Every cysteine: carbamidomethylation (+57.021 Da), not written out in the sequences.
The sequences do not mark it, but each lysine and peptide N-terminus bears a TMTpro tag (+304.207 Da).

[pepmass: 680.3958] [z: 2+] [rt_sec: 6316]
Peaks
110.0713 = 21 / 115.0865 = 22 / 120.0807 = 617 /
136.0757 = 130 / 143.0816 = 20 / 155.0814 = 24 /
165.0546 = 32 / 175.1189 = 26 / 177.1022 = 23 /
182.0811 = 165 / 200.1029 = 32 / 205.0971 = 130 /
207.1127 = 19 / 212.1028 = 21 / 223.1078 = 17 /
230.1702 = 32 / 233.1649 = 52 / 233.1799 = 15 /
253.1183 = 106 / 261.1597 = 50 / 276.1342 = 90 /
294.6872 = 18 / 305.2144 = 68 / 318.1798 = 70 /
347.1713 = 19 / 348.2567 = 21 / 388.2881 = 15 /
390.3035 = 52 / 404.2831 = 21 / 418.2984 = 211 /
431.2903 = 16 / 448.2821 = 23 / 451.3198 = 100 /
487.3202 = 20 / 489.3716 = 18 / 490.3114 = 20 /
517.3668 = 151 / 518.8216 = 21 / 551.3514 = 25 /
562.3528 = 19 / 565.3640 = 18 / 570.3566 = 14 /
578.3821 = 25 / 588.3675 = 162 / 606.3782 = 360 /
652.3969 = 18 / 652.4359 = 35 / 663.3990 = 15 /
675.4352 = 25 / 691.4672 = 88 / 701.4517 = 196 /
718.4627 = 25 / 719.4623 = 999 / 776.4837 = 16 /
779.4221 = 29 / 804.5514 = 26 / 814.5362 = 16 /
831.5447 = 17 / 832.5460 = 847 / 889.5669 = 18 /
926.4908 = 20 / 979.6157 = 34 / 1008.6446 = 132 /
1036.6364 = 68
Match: ISTILFGAAY
ID confidence: high, 99%
Modified residues: only the fixed ones
Molecular formula: C59[13C]7H103N11[15N]2O17
Calculated mass: 1358.7770 Da
Precursor mass error: +0.0 ppm
Bond coverage: 8 of 9
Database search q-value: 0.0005
Precursor neutral mass: 1358.777 Da
Cleavage: one end was not made by the enzyme
Residues the ladder does not order: S2-T3
Fragment ions: 182.0811: y1; 253.1183: y2; 418.2984: b1; 606.3782: b3; 719.4623: b4; 832.5460: b5; 979.6157: b6; 1036.6364: b7; 487.3202: b2-H2O; 588.3675: b3-H2O; 701.4517: b4-H2O; 814.5362: b5-H2O; 390.3035: a1; 578.3821: a3; 691.4672: a4; 804.5514: a5; 1008.6446: a7; 115.0865: AA-CO internal; 143.0816: AA internal; 177.1022: FG-CO internal; 200.1029: GAA internal; 205.0971: FG internal; 233.1649: LF-CO internal; 261.1597: LF internal; 276.1342: FGA internal; 318.1798: LFG internal; 347.1713: FGAA internal; 120.0807: imm F; 136.0757: imm Y; 305.2144: whole tag

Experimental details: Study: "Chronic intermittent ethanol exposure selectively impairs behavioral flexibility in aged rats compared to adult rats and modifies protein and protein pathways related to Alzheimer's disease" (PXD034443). The sample under study is from Rattus norvegicus. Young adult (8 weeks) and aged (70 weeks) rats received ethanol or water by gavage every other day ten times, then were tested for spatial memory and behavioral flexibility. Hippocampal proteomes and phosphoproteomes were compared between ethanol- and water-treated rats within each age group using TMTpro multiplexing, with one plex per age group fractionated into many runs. Experimental condition: material: hippocampus; time: young adult (8 weeks old at start); tmt mix: ethanol gavage and water gavage rats; fraction: 24. enzyme=trypsin. Instrument of acquisition: Q Exactive HF.